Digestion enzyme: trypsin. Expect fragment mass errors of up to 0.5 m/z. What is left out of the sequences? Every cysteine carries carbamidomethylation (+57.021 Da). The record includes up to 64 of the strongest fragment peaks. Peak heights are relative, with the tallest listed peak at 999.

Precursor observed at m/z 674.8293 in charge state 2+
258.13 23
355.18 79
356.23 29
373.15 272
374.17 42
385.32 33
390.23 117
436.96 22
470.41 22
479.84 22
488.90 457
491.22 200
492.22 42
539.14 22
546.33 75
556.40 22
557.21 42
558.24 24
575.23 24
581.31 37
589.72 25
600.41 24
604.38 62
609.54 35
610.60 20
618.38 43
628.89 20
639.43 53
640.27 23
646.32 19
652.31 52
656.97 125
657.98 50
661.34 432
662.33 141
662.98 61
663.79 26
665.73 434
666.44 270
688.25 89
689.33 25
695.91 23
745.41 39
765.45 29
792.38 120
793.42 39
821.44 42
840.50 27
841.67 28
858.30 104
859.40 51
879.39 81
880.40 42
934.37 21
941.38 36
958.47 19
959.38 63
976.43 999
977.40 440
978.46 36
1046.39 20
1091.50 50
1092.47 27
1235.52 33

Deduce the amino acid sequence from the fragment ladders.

Precursor m/z 674.8293, charge 2+, neutral mass 1347.644 Da.

From the C-terminus, the y series, with water plus one proton (19.018) as its origin:
y(n) 390.23: +371.21 = an unassigned stretch
y(n) 491.22: +100.99 = T
y(n) 604.38: +113.16 = L/I
y(n) 661.34: +56.96 = G
y(n) 792.38: +131.04 = M
y(n) 879.39: +87.01 = S
y(n) 976.43: +97.04 = P
y(n) 1091.50: +115.07 = D
y(n) 1235.52: +144.02 = possibly G + S (order not shown)
MH+ minus the last y ion: 113.13 = L/I

b series, read from the N-terminus, beginning at a proton (1.007):
b(n) 258.13: +257.12 = possibly A + W, or C(+57.02) + P, or E + K/Q, or R + T (order not shown)
b(n) 373.15: +115.02 = D
b(n) 557.21: +184.06 = possibly A + L/I, or P + S (order not shown)
b(n) 688.25: +131.04 = M
b(n) 745.41: +57.16 = G
b(n) 858.30: +112.89 = L/I
b(n) 959.38: +101.08 = T
b(n) 1046.39: +87.01 = S
MH+ less water exceeds the last b ion by 284.25, corresponding to possibly F + H, or H + M(+15.99), or K/Q + R (order not shown)

Partial sequence: L{144.02}DPSMGLTS{284.25}. L is written for L/I.

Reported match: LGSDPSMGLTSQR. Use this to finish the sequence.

144.02: GS, 144.053 by calculation
284.25: QR, 284.160 by calculation
Calculated mass 1347.645 Da; observed 1347.644 Da.

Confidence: 99%
Interpreted peaks: y3 at 390.23 | y4 at 491.22 | y5 at 604.38 | y6 at 661.34 | y7 at 792.38 | y8 at 879.39 | y9 at 976.43 | y9^2 at 488.90 | y10 at 1091.50 | y10^2 at 546.33 | y11^2 at 589.72 | y12 at 1235.52 | y12^2 at 618.38 | b3 at 258.13 | b4 at 373.15 | b6 at 557.21 | b7 at 688.25 | b8 at 745.41 | b9 at 858.30 | b10 at 959.38 | b11 at 1046.39 | y9-H2O at 958.47 | b4-H2O at 355.18 | b6-H2O at 539.14 | b10-H2O at 941.38 | prec-H2O^2 at 665.73 | b4 13C at 374.17 | y4 13C at 492.22 | y6 13C at 662.33 | b7 13C at 689.33 | y7 13C at 793.42 | b9 13C at 859.40 | y8 13C at 880.40 | y9 13C at 977.40 | y10 13C at 1092.47